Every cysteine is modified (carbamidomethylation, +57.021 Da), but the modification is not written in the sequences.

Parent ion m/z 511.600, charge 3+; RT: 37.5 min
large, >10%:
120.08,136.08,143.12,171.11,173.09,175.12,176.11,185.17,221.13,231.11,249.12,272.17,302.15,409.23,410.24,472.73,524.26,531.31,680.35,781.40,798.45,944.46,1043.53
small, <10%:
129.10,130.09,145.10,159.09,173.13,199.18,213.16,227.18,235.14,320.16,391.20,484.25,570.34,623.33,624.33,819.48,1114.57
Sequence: AVFTAVYTGVDHPR
Probability: 99%
Mods: none
Elemental formula: C70H105N19O20
Calculated mass: 1531.7783 Da
Share of listed intensity explained: 77%
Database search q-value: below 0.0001
Protein match: site-specific DNA-methyltransferase (adenine-specific) (FRAAL0249, Q0RU18)
Taxon: Frankia alni
Observed mass: 1531.778 Da
Order not fixed by the main ion series: A1-V2, F3-T4
Fragment annotation: y1 = 175.12, y2 = 272.17, y3 = 409.23, y4 = 524.26, y5 = 623.33, y6 = 680.35, y7 = 781.40, y7^2 = 391.20, y8 = 944.46, y8^2 = 472.73, y9 = 1043.53, y10 = 1114.57, b2 = 171.11, a2 = 143.12, int(TA-CO) = 145.10, int(TA) = 173.09, int(FT-CO) = 221.13, int(FT-H2O) = 231.11, int(FT) = 249.12, int(FTA-H2O) = 302.15, int(FTA) = 320.16, imm. F = 120.08, imm. Y = 136.08

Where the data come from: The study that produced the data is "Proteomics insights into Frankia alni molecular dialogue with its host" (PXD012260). The sample was prepared from Frankia alni ACN14a. The sample: strain: ACN14a. Cleaved with trypsin. Spectra were acquired on Q Exactive.